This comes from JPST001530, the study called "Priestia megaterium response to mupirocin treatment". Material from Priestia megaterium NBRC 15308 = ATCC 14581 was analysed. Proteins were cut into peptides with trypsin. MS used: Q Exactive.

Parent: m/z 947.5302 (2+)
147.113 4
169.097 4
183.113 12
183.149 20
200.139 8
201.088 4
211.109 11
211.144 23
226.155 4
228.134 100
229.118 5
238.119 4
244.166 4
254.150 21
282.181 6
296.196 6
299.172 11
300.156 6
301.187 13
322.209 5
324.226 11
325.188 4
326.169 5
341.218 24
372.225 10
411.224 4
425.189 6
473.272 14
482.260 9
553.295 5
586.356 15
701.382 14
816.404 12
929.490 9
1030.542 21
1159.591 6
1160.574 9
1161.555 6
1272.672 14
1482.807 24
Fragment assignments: y1 +K 147.113, y2 +P 244.166, y3 +G 301.187, y4 +A 372.225, y5 +T 473.272, y6 +L 586.356, y7 +D 701.382, y8 +D 816.404, y9 +I 929.490, y10 +T 1030.542, y11 +E 1159.591, y12 +L 1272.672, y14 +PL 1482.807, b2 +LN 228.134, b3 +I 341.218, y2-H2O 226.155, b2-NH3 211.109, a2 200.139, int. AP 169.097, int. PL-CO 183.149, int. PL 211.144, int. ID 229.118, int. IAP 282.181, int. NIA 299.172, int. PLL 324.226
Suggested sequence: LNIAPLLETIDDLTAGPK (firm, 99%)
Mods: none
Matched intensity: 79%
Bond coverage: 15 of 17
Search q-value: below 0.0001
Protein: Phosphoenolpyruvate carboxylase (ppc, A0A0B6AKH4)
Protein's organism: Priestia megaterium
Residues whose order the peaks leave open: L1-N2, P5-L6